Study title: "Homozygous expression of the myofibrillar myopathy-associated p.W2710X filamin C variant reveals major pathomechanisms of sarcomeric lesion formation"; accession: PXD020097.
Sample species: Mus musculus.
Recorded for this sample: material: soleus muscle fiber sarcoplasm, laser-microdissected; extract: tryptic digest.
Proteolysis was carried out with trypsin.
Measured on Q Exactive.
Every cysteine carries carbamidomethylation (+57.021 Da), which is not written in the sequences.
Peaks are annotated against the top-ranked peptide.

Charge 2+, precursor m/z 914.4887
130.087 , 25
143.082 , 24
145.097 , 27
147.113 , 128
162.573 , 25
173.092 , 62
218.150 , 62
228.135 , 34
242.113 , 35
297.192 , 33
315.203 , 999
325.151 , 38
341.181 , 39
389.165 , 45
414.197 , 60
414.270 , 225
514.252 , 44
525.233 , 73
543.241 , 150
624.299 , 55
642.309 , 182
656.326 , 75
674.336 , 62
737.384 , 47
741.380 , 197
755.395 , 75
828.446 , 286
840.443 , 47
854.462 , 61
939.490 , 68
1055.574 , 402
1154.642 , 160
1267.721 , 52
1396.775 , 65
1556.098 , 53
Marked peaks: y1+ +K = 147.113 | y2+ +A = 218.150 | y3+ +P = 315.203 | y4+ +V = 414.270 | y8+ = 828.446 | y10+ +VQ = 1055.574 | y11+ +V = 1154.642 | y12+ +L = 1267.721 | y13+ +E = 1396.775 | b2+ +AT = 173.092 | b7+ = 674.336 | y1-NH3+ = 130.087 | y3-H2O+ = 297.192 | b3-H2O+ = 242.113 | b5-H2O+ = 414.197 | b6-H2O+ = 543.241 | b7-H2O+ = 656.326 | b8-H2O+ = 755.395 | b9-H2O+ = 854.462 | a2+ = 145.097 | int(VQ) = 228.135 | int(STAE) = 389.165
Proposed peptides:
#1 ATSTAELVVQGEEVVPAK | very strong, 99%
Mods: none | Precursor error: +0.2 ppm | Organism: Mus musculus